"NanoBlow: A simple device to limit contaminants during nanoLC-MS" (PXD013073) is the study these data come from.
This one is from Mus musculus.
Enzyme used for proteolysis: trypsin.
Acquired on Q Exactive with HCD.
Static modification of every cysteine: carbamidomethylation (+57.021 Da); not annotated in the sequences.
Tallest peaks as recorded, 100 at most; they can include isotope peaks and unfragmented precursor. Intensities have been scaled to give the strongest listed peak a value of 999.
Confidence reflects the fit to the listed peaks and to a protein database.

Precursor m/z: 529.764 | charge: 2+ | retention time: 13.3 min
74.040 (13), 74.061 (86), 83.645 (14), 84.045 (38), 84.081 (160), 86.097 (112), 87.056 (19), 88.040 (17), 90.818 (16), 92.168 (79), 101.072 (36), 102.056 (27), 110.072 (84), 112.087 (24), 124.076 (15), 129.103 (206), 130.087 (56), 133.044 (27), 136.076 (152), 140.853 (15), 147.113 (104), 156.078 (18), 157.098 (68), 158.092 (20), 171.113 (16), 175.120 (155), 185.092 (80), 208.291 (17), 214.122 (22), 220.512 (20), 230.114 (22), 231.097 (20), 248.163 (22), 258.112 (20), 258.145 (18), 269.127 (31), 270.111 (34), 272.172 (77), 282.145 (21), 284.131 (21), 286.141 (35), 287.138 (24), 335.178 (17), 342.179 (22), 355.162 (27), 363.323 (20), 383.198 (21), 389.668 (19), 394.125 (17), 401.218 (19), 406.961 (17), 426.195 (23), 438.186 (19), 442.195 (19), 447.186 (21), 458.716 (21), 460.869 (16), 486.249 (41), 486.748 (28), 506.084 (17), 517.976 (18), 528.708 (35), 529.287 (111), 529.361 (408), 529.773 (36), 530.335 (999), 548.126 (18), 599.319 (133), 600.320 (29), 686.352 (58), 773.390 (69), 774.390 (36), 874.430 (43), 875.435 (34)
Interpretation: SPTSSPTPQ(deam)R 98%
PTMs: deamidation on Q9
Molecular formula: C43H71N13O18
Theoretical neutral mass: 1057.5040 Da
Matched intensity: 24%
Precursor neutral mass: 1057.513 Da
Peaks accounted for: 175.120 y1, 599.319 y5, 74.061 immonium T, 185.092 b2, 773.390 y7, 157.098 a2, 686.352 y6, 874.430 y8, 486.249 y9(2+), 774.390 y7+i, 286.141 b3, 875.435 y8+i, 600.320 y5+i, 486.748 y9(2+)+i, 355.162 b4-H2O, 287.138 y2-NH3, 112.087 immonium R-NH3, 383.198 int. SPTP, 158.092 y1-NH3, 442.195 b5-H2O, 401.218 y3, 258.145 a3